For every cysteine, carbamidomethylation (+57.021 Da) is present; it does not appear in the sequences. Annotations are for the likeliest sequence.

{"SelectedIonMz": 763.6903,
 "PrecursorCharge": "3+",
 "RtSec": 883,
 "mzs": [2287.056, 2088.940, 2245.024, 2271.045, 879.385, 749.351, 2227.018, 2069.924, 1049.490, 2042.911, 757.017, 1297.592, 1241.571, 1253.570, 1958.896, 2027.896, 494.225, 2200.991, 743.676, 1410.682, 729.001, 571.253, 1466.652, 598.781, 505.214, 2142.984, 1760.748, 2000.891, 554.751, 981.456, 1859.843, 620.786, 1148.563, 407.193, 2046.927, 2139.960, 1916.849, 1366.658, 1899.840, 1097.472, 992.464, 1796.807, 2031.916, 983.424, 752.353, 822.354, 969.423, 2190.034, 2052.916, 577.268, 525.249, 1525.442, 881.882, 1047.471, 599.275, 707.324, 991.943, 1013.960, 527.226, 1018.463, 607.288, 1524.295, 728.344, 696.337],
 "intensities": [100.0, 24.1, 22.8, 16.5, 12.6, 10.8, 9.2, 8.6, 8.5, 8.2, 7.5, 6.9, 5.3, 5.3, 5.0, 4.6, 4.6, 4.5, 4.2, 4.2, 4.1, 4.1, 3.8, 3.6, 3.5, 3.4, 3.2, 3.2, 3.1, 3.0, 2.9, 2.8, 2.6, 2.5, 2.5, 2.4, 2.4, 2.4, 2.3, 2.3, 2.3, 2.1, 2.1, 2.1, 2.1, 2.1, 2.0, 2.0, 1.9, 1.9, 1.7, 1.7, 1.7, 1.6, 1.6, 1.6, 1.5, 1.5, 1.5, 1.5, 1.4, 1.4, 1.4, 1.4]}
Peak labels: none
Best match: unknown

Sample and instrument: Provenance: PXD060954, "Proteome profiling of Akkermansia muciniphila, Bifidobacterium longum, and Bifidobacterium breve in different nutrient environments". The material is from Akkermansia muciniphila ATCC BAA-835. The study asks how glycans shape growth and protein expression of Akkermansia muciniphila, Bifidobacterium breve and Bifidobacterium longum in monoculture and pairwise co-culture. Cultures were grown anaerobically for 24 h in BHI base medium alone or with glucose + N-acetylglucosamine, mucin or arabinoxylan, with three biological replicates each, and analysed by label-free proteomics. Recorded for this sample: strain: ATCC BAA-835; treatment: monoculture; medium: BHI base medium; material: cell pellet; time: 24 h. Digestion was done with trypsin. MS/MS acquired on timsTOF Pro.